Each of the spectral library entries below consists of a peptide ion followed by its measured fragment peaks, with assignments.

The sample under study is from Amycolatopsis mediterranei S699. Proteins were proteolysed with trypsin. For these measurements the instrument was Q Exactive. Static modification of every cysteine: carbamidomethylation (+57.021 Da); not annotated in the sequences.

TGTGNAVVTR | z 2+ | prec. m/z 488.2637
70.066 199
72.081 294 imm. V
74.060 853 a1
84.045 231
84.081 57
86.097 232
87.056 97 imm. N
113.071 83
129.102 127
131.081 343 a2
141.066 137 b2-18
147.058 106
158.092 109 y1-17
159.076 762 b2
171.076 53
175.119 379 y1
185.165 58
198.087 77
199.181 56
214.118 197
242.112 67 b3-18
255.108 125 int. TGN-18
259.139 89 y2-17
260.123 113 b3
273.118 119 int. TGN
276.100 71
276.166 316 y2
299.133 137 b4-18
304.096 302
344.156 84 int. TGNA
358.207 66 y3-17
368.155 79
375.184 42
375.233 861 y3
396.152 126
398.203 67
400.224 157 y8-18(2+)
413.176 85 b5-18
414.159 188 b5-17
417.178 208
420.220 60
428.734 253 y9-18(2+)
448.729 152
457.248 70
457.742 85
467.190 64
470.746 68
474.302 999 y4
479.257 203 prec-18(2+)
485.203 108 b6-17
543.283 35
545.340 739 y5
562.272 91
642.353 72 y6-17
659.382 483 y6
678.349 79
691.312 133
699.375 99 y7-17
716.403 972 y7
718.400 70
749.353 67
817.447 311 y8
874.474 177 y9
875.466 61
Est. probability: 99%

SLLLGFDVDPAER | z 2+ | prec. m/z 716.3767
102.204 25
120.080 86 imm. F
129.102 43
173.128 310 a2
175.118 115 y1
178.053 84
185.164 208
199.180 134 int. LL-28
201.122 704 b2
213.159 85
227.174 111 int. LL
269.185 45
270.180 94
272.170 37
296.196 34 b3-18
314.206 476 b3
353.218 24
371.227 34
427.290 37 b4
458.248 51
472.249 999 y4
587.274 123 y5
668.349 29
686.341 141 y6
741.433 27
801.367 270 y7
832.911 37
854.511 37
889.442 36
921.473 36
948.439 235 y8
967.502 39
967.984 33
1005.459 905 y9
1118.551 309 y10
1222.611 31
1231.624 42 y11
Est. probability: 99%

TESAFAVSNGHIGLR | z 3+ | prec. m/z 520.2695
110.071 216 imm. H
120.081 802 imm. F
129.102 103
131.081 104 int. SA-28
136.075 92
140.070 279
143.117 170 int. AV-28
147.113 49
159.076 140 int. SA
168.065 190
171.113 65 int. AV
175.119 208 y1
178.053 96
185.092 172
191.117 188 int. AF-28
199.181 32
201.123 130
203.102 999 a2
210.025 67
219.112 301 int. AF
231.097 534 b2
251.149 56 int. HI
261.124 57
270.108 33
300.119 126 b3-18
306.145 243 int. SAF
318.130 98 b3
318.178 52
345.223 227 y3
377.180 184 int. SAFA
383.719 52 y7(2+)
419.225 34
427.235 121 y8(2+)
427.735 171
458.306 134 y4
476.245 78
476.772 112 y9(2+)
477.272 178
512.293 96 y10(2+)
512.790 144
552.287 34
563.270 110
564.283 60
577.811 58
585.822 34 y11(2+)
586.322 125
595.365 70 y5
634.316 58
652.385 135 y6
665.360 73
679.343 33
744.404 57
766.431 146 y7
781.389 56
836.432 68 y8-17
837.438 77
852.411 56
853.459 639 y8
854.462 689 y8 iso1
952.530 211 y9
953.532 289
1023.569 154 y10
1024.570 204
1171.627 34
Est. probability: 99%

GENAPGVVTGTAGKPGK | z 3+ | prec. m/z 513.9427
129.102 583 y1-18
141.066 734
141.102 160
154.085 163
155.081 586
158.092 342
159.076 767 a2
169.097 298
172.096 107
187.071 644 b2
197.128 145
207.872 709
210.025 120
218.150 153
226.154 134
227.102 448
254.149 870 int. PGV
272.171 131
288.193 125
298.140 343
301.115 560 b3
301.186 621 y3
325.224 96
326.172 140
344.155 140 a4
353.218 192 int. PGVV
369.212 160
372.151 150 b4
394.209 111
413.166 95
478.237 480
486.301 332 y5
541.262 103
557.337 166 y6
575.829 110 y13-18(2+)
584.837 882 y13(2+)
615.344 110
630.307 999
715.413 598 y8
729.377 302
816.459 840 y9
817.452 175
858.419 305
915.510 339 y10
1071.607 109 y12
Est. probability: 99%